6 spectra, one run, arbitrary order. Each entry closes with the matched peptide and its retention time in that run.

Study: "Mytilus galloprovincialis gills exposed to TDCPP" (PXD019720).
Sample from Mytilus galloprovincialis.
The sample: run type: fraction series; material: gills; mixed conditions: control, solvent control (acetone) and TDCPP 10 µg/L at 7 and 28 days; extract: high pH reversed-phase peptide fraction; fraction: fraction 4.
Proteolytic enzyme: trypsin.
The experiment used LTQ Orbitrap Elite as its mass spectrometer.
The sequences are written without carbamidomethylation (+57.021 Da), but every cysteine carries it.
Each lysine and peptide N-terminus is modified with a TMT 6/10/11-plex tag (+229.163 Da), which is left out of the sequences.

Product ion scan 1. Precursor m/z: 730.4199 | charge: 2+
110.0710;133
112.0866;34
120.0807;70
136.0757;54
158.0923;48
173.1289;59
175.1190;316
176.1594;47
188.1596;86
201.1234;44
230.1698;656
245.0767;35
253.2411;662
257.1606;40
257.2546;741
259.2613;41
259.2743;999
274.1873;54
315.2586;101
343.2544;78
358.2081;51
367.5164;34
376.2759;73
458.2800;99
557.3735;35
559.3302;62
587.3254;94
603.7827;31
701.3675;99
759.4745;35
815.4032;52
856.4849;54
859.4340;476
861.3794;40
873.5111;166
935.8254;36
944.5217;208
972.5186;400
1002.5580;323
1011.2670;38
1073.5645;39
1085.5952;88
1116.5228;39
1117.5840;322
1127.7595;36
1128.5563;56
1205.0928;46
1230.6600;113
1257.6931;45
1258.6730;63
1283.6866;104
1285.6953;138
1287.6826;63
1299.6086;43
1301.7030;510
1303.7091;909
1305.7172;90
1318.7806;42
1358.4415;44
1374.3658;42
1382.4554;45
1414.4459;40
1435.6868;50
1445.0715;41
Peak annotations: {"y1 +R": 175.1190, "y2 +V": 274.1873, "y7": 759.4745, "y8 +N": 873.5111, "y9 +E": 1002.5580, "y10 +D": 1117.5840, "b1 +I": 343.2544, "b2 +D": 458.2800, "b3 +E": 587.3254, "b4 +N": 701.3675, "b6 +TG": 859.4340, "b7 +L": 972.5186, "b8 +I": 1085.5952, "y1-NH3": 158.0923, "y2-NH3": 257.1606, "y3-NH3": 358.2081, "y8-NH3": 856.4849, "a1": 315.2586, "a3": 559.3302, "a7": 944.5217, "R-NH3 immonium": 112.0866, "tag ion": 230.1698}
Match: IDENTGLITVR (prob. 99%)
Recorded at 120.8 min

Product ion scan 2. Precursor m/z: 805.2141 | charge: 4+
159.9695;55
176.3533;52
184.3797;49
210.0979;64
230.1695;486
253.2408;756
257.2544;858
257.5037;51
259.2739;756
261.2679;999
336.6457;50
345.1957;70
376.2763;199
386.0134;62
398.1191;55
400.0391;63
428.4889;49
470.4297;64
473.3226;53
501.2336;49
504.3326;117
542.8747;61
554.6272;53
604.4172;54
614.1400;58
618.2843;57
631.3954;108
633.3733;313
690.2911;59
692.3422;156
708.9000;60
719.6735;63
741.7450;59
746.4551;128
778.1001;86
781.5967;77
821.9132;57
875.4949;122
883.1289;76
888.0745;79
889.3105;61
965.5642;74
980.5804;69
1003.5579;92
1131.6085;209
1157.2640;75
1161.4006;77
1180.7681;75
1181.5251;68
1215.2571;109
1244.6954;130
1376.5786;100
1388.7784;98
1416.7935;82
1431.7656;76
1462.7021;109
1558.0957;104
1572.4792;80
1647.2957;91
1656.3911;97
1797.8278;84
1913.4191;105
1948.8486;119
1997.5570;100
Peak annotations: {"y1 +K": 376.2763, "y2 +Q": 504.3326, "y3 +E": 633.3733, "y4 +I": 746.4551, "y5 +E": 875.4949, "y6 +Q": 1003.5579, "y7 +Q": 1131.6085, "y8 +I": 1244.6954, "b8": 1416.7935, "b8^2+": 708.9000, "tag ion": 230.1695}
Match: IKEITDEEAEKIQQEIEQK (prob. 99%)
Recorded at 172.2 min

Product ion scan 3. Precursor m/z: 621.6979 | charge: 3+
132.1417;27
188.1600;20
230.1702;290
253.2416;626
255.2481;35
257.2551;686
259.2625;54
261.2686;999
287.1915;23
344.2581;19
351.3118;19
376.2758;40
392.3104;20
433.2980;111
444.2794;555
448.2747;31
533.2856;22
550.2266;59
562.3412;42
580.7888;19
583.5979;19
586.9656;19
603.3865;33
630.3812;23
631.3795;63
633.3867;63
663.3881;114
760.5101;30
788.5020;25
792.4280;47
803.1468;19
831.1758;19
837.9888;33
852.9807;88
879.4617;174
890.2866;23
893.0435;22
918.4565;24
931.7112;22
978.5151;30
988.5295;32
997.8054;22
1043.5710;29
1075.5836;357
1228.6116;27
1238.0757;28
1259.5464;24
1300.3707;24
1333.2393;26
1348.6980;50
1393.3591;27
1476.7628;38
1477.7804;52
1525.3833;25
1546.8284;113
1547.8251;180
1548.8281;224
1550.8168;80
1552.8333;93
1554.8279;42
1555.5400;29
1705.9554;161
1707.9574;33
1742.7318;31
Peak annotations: {"y1 +K": 376.2758, "y2 +G": 433.2980, "y3 +E": 562.3412, "y4 +T": 663.3881, "y5 +E": 792.4280, "y6 +S": 879.4617, "y8 +PV": 1075.5836, "b1 +G": 287.1915, "b4 +SGK": 788.5020, "a4": 760.5101, "tag ion": 230.1702}
Match: GSGKPVSETEGK (prob. 99%)
Recorded at 53.2 min

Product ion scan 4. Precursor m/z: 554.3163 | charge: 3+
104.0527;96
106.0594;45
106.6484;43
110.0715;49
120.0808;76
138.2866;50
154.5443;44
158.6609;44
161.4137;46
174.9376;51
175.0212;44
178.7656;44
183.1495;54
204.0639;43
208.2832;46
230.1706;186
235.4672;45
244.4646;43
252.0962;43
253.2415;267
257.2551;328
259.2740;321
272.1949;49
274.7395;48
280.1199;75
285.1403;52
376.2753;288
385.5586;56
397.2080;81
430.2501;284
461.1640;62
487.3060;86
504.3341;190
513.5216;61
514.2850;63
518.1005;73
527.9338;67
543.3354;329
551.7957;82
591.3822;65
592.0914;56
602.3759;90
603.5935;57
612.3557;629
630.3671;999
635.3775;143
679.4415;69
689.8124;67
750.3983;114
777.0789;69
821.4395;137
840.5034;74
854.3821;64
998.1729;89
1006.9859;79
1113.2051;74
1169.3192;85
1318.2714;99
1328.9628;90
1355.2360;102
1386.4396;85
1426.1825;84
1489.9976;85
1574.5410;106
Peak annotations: {"y1 +K": 376.2753, "y2 +Q": 504.3341, "y3 +M": 635.3775, "y4 +D": 750.3983, "y5 +A": 821.4395, "b2 +AE": 430.2501, "b3 +L": 543.3354, "b4 +S": 630.3671, "b6 +PI": 840.5034, "y2-NH3": 487.3060, "b4-H2O": 612.3557, "a4": 602.3759, "internal PIAD": 397.2080, "M immonium": 104.0527, "tag ion": 230.1706}
Match: AELSPIADMQK (prob. 99%)
Recorded at 130.0 min

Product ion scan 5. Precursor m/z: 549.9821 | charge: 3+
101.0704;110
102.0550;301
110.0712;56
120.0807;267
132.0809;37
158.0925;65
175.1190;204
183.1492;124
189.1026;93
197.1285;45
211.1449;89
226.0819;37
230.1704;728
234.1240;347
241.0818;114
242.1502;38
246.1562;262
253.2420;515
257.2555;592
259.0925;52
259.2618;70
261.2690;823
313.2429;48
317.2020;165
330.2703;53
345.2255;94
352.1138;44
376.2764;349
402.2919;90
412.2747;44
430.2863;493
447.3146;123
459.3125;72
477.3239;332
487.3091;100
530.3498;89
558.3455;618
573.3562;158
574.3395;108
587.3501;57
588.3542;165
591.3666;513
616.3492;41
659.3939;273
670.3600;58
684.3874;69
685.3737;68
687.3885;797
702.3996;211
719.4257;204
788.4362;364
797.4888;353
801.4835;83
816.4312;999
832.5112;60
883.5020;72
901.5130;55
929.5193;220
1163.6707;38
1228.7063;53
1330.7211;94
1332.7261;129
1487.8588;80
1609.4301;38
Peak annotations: {"y1 +K": 376.2764, "y2 +T": 477.3239, "y3 +N": 591.3666, "y4 +Q": 719.4257, "y5 +L": 832.5112, "b1 +S": 317.2020, "b2 +L": 430.2863, "b3 +Q": 558.3455, "b4 +E": 687.3885, "b5 +E": 816.4312, "b6 +L": 929.5193, "y2-H2O": 459.3125, "y3-H2O": 573.3562, "y3-NH3": 574.3395, "y4-NH3": 702.3996, "b2-H2O": 412.2747, "b4-NH3": 670.3600, "a2": 402.2919, "a3": 530.3498, "a4": 659.3939, "a5": 788.4362, "internal EE-H2O": 241.0818, "internal LQ": 242.1502, "internal EE": 259.0925, "Q immonium": 101.0704, "E immonium": 102.0550, "tag ion": 230.1704}
Match: SLQEELQNTK (prob. 99%)
Recorded at 104.8 min

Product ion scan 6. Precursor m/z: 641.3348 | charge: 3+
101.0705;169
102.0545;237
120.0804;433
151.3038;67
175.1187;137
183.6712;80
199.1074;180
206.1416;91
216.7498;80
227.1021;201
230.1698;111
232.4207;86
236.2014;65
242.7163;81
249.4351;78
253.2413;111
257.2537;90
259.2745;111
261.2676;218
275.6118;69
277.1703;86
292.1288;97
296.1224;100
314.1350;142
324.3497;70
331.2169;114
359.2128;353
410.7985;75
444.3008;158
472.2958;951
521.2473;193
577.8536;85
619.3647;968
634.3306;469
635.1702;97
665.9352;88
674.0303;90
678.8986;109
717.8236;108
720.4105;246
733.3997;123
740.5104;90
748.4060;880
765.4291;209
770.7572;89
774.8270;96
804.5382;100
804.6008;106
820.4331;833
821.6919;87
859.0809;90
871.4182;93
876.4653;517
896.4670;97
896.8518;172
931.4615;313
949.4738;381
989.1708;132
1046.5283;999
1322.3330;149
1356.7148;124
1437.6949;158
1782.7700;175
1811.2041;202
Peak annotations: {"y1 +R": 175.1187, "y4 +NTM": 521.2473, "y5 +I": 634.3306, "y6 +V": 733.3997, "y7 +S": 820.4331, "y8 +E": 949.4738, "y9 +P": 1046.5283, "b1 +E": 359.2128, "b2 +I": 472.2958, "b3 +F": 619.3647, "b4 +E": 748.4060, "b5 +Q": 876.4653, "y8-H2O": 931.4615, "a1": 331.2169, "a2": 444.3008, "a4": 720.4105, "internal PE-CO": 199.1074, "internal PE": 227.1021, "internal PES-H2O": 296.1224, "internal PES": 314.1350, "Q immonium": 101.0705, "E immonium": 102.0545, "F immonium": 120.0804, "tag ion": 230.1698}
Match: EIFEQPESVINTMR (prob. 99%)
Recorded at 159.8 min